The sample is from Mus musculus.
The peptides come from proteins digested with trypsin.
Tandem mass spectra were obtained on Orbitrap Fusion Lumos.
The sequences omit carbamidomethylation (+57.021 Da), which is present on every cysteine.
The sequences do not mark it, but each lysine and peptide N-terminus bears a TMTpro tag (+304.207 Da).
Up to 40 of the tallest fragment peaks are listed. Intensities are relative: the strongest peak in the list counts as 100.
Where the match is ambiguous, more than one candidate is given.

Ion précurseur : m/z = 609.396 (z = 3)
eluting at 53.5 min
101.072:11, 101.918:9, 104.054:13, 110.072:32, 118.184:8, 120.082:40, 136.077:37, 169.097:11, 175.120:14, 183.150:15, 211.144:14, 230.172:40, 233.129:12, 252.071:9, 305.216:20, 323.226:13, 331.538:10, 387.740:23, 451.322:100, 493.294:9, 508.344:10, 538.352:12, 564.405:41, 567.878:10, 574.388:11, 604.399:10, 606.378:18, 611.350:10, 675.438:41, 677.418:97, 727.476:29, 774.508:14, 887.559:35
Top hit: TSLAPIIVYIK [very strong, 99%]
PTMs: only the fixed ones
Elemental formula: C75[13C]14H150N14[15N]4O21
Intensity explained: 55%
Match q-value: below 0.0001
Protein match: Voltage-dependent L-type calcium channel subunit beta-1 (Cacnb1, Q8R3Z5)
Residues: 335-345
Order not fixed by the main ion series: T1-S2, P5-I6, I7-V8
Assigned peaks: [(451.322, "y1"), (677.418, "b4"), (564.405, "y2"), (136.077, "imm(Y)"), (887.559, "b6"), (727.476, "y3"), (305.216, "whole tag"), (606.378, "b3"), (183.150, "PI-CO internal"), (211.144, "PI internal"), (169.097, "AP internal"), (493.294, "b2")]